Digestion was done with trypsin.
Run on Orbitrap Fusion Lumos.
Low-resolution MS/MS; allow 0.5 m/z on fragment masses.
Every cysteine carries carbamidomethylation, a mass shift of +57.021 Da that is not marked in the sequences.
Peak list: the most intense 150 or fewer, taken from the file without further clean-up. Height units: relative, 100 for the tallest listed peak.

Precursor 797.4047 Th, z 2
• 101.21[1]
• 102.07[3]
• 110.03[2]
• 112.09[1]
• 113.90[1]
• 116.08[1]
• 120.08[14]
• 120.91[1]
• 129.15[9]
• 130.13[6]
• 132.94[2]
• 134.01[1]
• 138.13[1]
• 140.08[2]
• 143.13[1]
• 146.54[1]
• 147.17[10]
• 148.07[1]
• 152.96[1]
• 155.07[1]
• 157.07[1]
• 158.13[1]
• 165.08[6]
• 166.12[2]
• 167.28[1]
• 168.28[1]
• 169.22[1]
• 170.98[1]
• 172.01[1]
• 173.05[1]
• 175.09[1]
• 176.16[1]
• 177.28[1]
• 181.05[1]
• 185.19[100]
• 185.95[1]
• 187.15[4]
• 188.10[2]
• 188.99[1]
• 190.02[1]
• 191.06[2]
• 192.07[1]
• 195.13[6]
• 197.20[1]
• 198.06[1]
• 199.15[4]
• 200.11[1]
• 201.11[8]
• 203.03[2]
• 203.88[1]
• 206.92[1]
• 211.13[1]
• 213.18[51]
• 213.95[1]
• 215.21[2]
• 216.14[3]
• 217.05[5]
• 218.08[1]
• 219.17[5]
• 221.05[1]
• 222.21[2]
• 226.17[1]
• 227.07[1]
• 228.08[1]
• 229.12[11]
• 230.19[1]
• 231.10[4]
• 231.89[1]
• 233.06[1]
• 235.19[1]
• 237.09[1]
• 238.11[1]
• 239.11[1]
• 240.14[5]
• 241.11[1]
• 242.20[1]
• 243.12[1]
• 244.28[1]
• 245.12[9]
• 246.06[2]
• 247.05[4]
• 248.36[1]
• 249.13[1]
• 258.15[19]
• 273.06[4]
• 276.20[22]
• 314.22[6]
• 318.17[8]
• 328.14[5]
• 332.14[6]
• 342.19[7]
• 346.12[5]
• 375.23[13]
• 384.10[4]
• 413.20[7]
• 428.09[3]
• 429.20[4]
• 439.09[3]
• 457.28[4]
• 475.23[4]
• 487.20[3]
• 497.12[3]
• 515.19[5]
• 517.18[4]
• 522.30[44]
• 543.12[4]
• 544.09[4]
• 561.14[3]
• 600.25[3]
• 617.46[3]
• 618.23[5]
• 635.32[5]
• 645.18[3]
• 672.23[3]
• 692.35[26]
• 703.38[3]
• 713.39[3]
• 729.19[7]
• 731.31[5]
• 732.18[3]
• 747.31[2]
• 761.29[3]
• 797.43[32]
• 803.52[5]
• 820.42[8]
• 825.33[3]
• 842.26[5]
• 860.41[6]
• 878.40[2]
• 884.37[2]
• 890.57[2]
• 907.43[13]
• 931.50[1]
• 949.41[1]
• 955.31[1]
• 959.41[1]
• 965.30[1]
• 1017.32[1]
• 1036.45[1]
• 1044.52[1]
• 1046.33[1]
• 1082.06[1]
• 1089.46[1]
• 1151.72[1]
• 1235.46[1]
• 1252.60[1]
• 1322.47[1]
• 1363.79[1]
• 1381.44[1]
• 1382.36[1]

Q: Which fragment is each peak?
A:
ion	m/z
y1	147.17
y2	276.20
y3	375.23
y4	522.30
y5	635.32
y6	692.35
y7	820.42
y8	907.43
b2	213.18
b3	342.19
y1-H2O	129.15
y2-H2O	258.15
y5-H2O	617.46
y7-NH3	803.52
b2-H2O	195.13
b8-H2O	884.37
a2	185.19
a3	314.22
imm(F)	120.08

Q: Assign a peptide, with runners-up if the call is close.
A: IVETDESQGIFVEK [firm]

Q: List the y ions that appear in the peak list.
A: y1, y2, y3, y4, y5, y6, y7 and y8.

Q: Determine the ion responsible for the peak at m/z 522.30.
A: The ion at m/z 522.30 is y4, corresponding to the last 4 residues (FVEK), charge 1+.

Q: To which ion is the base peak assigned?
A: At m/z 185.19 the ion is a2, which denotes the first 2 residues (IV), charge 1+, minus CO.